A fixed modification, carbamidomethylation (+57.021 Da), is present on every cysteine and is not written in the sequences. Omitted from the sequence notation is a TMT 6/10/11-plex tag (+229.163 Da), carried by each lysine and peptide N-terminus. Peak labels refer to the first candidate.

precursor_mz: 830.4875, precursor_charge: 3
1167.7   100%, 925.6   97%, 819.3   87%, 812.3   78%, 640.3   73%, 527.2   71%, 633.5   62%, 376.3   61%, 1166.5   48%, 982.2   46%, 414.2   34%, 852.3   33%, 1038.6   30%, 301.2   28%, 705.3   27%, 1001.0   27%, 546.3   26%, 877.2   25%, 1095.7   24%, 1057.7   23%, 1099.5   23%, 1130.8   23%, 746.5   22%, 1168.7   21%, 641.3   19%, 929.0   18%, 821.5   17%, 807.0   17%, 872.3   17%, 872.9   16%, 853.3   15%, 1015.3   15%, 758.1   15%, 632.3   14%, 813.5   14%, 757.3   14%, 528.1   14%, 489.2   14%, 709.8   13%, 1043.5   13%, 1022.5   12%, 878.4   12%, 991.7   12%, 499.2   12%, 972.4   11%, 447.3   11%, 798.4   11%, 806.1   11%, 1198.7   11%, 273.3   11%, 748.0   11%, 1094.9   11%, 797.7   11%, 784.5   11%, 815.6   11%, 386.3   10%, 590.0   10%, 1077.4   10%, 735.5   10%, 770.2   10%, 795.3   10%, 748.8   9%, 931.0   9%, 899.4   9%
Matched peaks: none made
Rank 1: none found

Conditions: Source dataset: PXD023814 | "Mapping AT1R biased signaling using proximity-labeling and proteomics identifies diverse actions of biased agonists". The sample was taken from Homo sapiens. Experimental condition: material: cells (streptavidin-enriched proximity-labeled proteins); genotype: doxycycline-inducible AT1R-APEX overexpression; extract: biotin-streptavidin enrichment; method: TMT multiplexed labeling, Orbitrap. Digestion: trypsin. The fragments were produced by CID. Fragment m/z values are accurate only to about 0.5.